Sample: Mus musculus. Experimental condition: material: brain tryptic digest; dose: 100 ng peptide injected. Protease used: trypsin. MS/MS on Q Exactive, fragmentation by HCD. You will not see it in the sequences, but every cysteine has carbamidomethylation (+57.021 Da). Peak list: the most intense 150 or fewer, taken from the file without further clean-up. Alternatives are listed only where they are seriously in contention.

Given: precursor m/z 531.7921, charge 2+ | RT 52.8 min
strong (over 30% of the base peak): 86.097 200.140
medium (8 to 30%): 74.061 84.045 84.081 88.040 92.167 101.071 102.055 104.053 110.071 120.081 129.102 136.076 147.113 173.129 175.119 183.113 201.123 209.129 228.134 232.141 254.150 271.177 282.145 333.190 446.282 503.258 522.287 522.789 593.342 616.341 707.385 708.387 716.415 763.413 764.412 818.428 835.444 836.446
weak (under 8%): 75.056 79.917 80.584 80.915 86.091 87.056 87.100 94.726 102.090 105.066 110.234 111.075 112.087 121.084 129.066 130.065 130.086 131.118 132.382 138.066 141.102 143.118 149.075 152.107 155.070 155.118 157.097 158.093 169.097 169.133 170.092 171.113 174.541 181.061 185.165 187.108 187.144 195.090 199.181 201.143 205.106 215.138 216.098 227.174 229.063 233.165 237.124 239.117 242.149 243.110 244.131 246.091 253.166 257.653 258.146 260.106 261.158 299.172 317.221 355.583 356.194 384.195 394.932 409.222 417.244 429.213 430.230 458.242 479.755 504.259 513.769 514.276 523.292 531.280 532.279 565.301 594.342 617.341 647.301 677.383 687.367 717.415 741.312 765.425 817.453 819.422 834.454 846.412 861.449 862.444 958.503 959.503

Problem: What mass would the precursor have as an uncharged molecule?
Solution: M = (m/z − 1.00728) × 2 = 1061.570 Da.

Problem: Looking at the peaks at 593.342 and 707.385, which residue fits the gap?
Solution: Difference 114.043, in line with asparagine (N) (residue mass 114.043).

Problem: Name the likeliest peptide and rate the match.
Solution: {"NLQNFITGR": "near certain, 99%"}

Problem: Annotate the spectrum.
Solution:
  74.061 imm. T
  84.045 imm. Q-NH3
  86.097 imm. L/I
  87.056 a1
  87.100 imm. L/I iso1
  101.071 imm. Q
  112.087 imm. R-NH3
  120.081 imm. F
  121.084 imm. F iso1
  158.093 y1-NH3
  175.119 y1
  200.140 a2
  201.143 a2 iso1
  228.134 b2
  232.141 y2
  333.190 y3
  356.194 b3
  409.222 y7-H2O++
  593.342 y5
  594.342 y5 iso1
  707.385 y6
  708.387 y6 iso1
  835.444 y7
  836.446 y7 iso1

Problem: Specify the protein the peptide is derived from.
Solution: Connector enhancer of kinase suppressor of ras 2 (Cnksr2, Q80YA9), residues 98 to 106.

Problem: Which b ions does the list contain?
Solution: b2 and b3.

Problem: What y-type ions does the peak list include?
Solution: y1, y2, y3, y5, y6 and y7.